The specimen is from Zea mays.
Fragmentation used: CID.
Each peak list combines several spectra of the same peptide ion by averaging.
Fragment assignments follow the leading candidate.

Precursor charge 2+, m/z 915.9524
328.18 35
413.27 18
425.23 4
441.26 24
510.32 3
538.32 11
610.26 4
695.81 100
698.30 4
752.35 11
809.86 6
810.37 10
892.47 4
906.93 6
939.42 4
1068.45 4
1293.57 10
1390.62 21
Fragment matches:
b3 328.18
a4 413.27
internal VDLP 425.23
b4 441.26
a5 510.32
b5 538.32
y6 610.26
y13++ 695.81
y14++ 752.35
y15++ 809.86
y8 810.37
b8 892.47
precursor-H2O++ 906.93
y9 939.42
y10 1068.45
y12 1293.57
y13 1390.62
Potential peptides:
* LVDLPPQEEISGMGMSK	near certain, 99%
PTMs: none
Intensity explained: 99%
Order not shown by the fragments: L1-V2, P6-Q7, I10-S11, G12-K17